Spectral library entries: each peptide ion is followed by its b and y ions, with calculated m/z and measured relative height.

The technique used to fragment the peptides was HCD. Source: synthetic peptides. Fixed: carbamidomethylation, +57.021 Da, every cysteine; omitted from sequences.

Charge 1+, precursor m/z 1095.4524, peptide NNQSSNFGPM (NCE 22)
247.11 25 y2
304.13 10 y3
357.15 12 b3
444.18 12 b4
451.20 11 y4
531.22 7 b5
565.24 20 y5
645.26 26 b6
652.28 21 y6
739.31 27 y7
792.33 100 b7
849.35 46 b8
867.37 16 y8
946.40 8 b9
981.41 7 y9

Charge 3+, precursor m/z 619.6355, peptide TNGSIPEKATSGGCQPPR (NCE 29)
175.12 5 y1
216.10 17 b2
272.17 2 y2
273.12 6 b3
360.15 6 b4
369.22 16 y3
429.70 2 y8(2+)
473.24 2 b5
497.28 4 y4
572.29 2 b12(2+)
579.79 10 y11(2+)
657.31 2 y5
692.84 100 y13(2+)
714.34 5 y6
749.38 14 y14(2+)
771.36 14 y7
792.89 6 y15(2+)
821.40 42 y16(2+)
858.39 15 y8
878.43 3 y17(2+)
959.44 13 y9
1030.47 11 y10
1158.57 3 y11
1384.66 2 y13

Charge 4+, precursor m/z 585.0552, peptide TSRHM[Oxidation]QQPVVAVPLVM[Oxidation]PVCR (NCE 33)
175.12 11 y1
189.09 2 b2
266.14 3 y4(2+)
335.15 6 y2
339.66 5 y5(2+)
379.17 2 b6(2+)
417.88 2 b11(3+)
434.22 5 y3
443.20 21 b7(2+)
491.73 10 b8(2+)
494.26 9 y8(2+)
531.27 81 y4
541.26 43 b9(2+)
579.31 3 y10(2+)
590.80 51 b10(2+)
626.32 100 b11(2+)
675.85 51 b12(2+)
678.31 30 y5
724.38 7 b13(2+)
777.37 14 y6
780.92 6 b14(2+)
885.40 11 b7
987.51 7 y8
1081.52 2 b9
1350.69 4 b12

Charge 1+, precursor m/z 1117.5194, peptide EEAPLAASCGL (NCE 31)
330.13 34 b3
349.15 39 y3
540.27 37 b5
578.26 33 y6
611.30 54 b6
682.34 27 b7
788.40 100 y8
859.43 24 y9

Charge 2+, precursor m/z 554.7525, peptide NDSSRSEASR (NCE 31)
175.12 19 y1
230.08 8 b2
262.15 1 y2
317.11 1 b3
333.19 14 y3
396.70 1 y7(2+)
440.22 100 y8(2+)
462.23 2 y4
497.73 1 y9(2+)
549.26 8 y5
560.24 3 b5
776.32 8 b7
847.35 3 b8
934.39 8 b9

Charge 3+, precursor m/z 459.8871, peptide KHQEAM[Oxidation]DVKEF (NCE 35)
166.09 100 y1
197.61 3 b3(2+)
262.13 12 b4(2+)
266.16 21 b2
295.13 4 y2
297.65 27 b5(2+)
371.17 5 b6(2+)
392.68 5 y6(2+)
394.22 16 b3
423.22 57 y3
428.68 22 b7(2+)
522.29 17 y4
523.26 12 b4
594.30 20 b5
606.79 4 b10(2+)
637.32 18 y5
741.33 2 b6
784.35 7 y6
855.39 2 y7
856.36 10 b7
955.43 7 b8

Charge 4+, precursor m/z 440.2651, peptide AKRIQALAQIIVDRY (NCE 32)
182.08 17 y1
200.14 2 b2
333.18 2 y5(2+)
334.71 3 b6(2+)
338.18 20 y2
356.24 2 b3
391.26 14 b7(2+)
453.21 20 y3
490.80 46 b9(2+)
547.35 10 b10(2+)
552.28 100 y4
597.38 5 b5
665.36 29 y5
668.42 6 b6
778.45 3 y6
781.50 7 b7
980.60 11 b9

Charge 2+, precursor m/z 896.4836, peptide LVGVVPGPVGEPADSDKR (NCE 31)
175.12 7 y1
213.16 16 b2
270.18 24 b3
303.21 35 y2
369.25 49 b4
468.32 8 b5
487.73 1 y9(2+)
505.27 15 y4
537.26 9 y10(2+)
585.79 8 y11(2+)
614.30 9 y12(2+)
620.30 1 y5
662.83 57 y13(2+)
691.34 1 y6
712.36 12 y14(2+)
788.39 27 y7
790.41 2 y16(2+)
818.51 1 b9
917.43 4 y8
974.45 15 y9
1073.52 2 y10
1170.57 7 y11
1227.60 10 y12
1324.65 100 y13
1423.72 7 y14
1579.81 1 y16

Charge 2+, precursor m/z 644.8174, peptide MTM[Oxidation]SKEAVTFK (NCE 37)
147.11 100 y1
233.10 28 b2
294.18 73 y2
380.13 8 b3
395.23 53 y3
411.74 8 y7(2+)
455.26 14 y8(2+)
467.16 5 b4
494.30 18 y4
498.23 20 b9(2+)
528.77 30 y9(2+)
565.33 32 y5
579.30 26 y10(2+)
694.38 53 y6
724.30 5 b6
795.34 13 b7
822.47 34 y7
894.41 8 b8
909.50 67 y8
995.45 7 b9
1056.54 15 y9

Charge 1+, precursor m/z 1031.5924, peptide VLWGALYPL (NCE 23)
229.15 8 y2
392.22 6 y3
527.30 16 b5
633.36 6 y6
640.38 43 b6
803.45 100 b7
900.50 46 b8

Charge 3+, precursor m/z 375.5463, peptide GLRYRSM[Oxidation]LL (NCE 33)
132.10 29 y1
171.11 5 b2
323.69 32 b5(2+)
327.21 4 b3
367.21 81 b6(2+)
440.73 100 b7(2+)
490.28 2 b4
497.27 2 b8(2+)
733.41 2 b6

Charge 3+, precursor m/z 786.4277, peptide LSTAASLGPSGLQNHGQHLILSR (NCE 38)
175.12 59 y1
201.12 39 b2
262.15 58 y2
302.17 11 b3
369.73 3 y6(2+)
373.21 11 b4
375.24 100 y3
444.25 7 b5
462.27 2 y8(2+)
488.32 70 y4
530.80 19 y9(2+)
587.83 9 y10(2+)
601.40 45 y5
651.85 6 y11(2+)
708.40 11 y12(2+)
736.91 22 y13(2+)
738.46 49 y6
780.42 16 y14(2+)
828.95 43 y15(2+)
857.46 69 y16(2+)
866.52 18 y7
914.00 15 y17(2+)
923.54 100 y8
957.52 16 y18(2+)
993.04 6 y19(2+)
1028.56 4 y20(2+)
1060.60 49 y9
1174.64 46 y10
1302.70 28 y11
1415.79 6 y12
1472.81 8 y13
1559.84 9 y14
1656.89 4 y15
1713.91 6 y16

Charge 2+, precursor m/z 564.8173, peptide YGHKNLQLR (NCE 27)
175.12 7 y1
221.09 1 b2
288.20 3 y2
358.15 27 b3
386.25 3 y6(2+)
416.26 5 y3
454.77 100 y7(2+)
483.29 28 y8(2+)
486.25 15 b4
529.35 7 y4
600.29 3 b5
643.39 43 y5
713.37 3 b6
771.48 34 y6
841.43 3 b7
908.54 2 y7
954.52 5 b8